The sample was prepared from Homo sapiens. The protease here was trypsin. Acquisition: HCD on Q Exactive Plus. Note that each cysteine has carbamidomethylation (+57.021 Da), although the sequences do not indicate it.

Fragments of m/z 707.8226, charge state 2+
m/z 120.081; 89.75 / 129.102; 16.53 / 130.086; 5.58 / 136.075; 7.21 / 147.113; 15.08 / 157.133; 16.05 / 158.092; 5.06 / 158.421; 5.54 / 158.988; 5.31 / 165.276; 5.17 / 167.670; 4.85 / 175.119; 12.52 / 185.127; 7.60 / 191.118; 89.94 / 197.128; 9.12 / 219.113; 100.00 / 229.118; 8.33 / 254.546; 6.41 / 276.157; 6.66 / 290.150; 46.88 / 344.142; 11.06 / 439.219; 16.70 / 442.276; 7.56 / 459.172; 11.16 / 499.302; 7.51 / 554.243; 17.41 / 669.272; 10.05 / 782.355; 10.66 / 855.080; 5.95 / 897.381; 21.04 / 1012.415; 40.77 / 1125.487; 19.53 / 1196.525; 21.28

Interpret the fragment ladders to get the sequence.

The uncharged mass of the precursor at m/z 707.8226 (2+) is 1413.631 Da.

y series, reading in from the C-terminus, initial value water plus a proton (19.018):
y1 147.113: +128.095 = K
y2 276.157: +129.044 = E
y3 439.219: +163.062 = Y
y4 554.243: +115.024 = D
y5 669.272: +115.029 = D
y6 782.355: +113.083 = L/I
y7 897.381: +115.026 = D
y8 1012.415: +115.034 = a gap consistent with D
y9 1125.487: +113.072 = L/I
y10 1196.525: +71.038 = A
From the last y ion to the intact peptide (MH+): 218.11 = tentatively A + F, order unknown

b series from the N-terminal end, starting value H+ (1.007):
b2 219.113: +218.106 = tentatively A + F, order unknown
b3 290.150: +71.037 = A

Together the steps give {218.106}AL{115.034}DLDDYEK, with each open stretch written as its mass. Each L may be isoleucine.

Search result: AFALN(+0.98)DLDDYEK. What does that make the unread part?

- AF: calculated 218.106, observed 218.106
- N(+0.98): calculated 115.027, observed 115.034
Its calculated mass is 1413.630 Da, and the precursor gives 1413.631.

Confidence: 99%
Peak assignments: 219.113 is b2, 191.118 is a2, 120.081 is immonium F, 290.150 is b3, 1012.415 is y8, 1196.525 is y10, 897.381 is y7, 1125.487 is y9, 554.243 is y4, 439.219 is y3, 129.102 is y1-H2O, 157.133 is AL-CO internal, 147.113 is y1, 459.172 is N(+0.98)DLD internal, 344.142 is LN(+0.98)D internal, 782.355 is y6, 669.272 is y5, 229.118 is LN(+0.98) internal, 185.127 is AL internal, 136.075 is immonium Y, 276.157 is y2, 130.086 is y1-NH3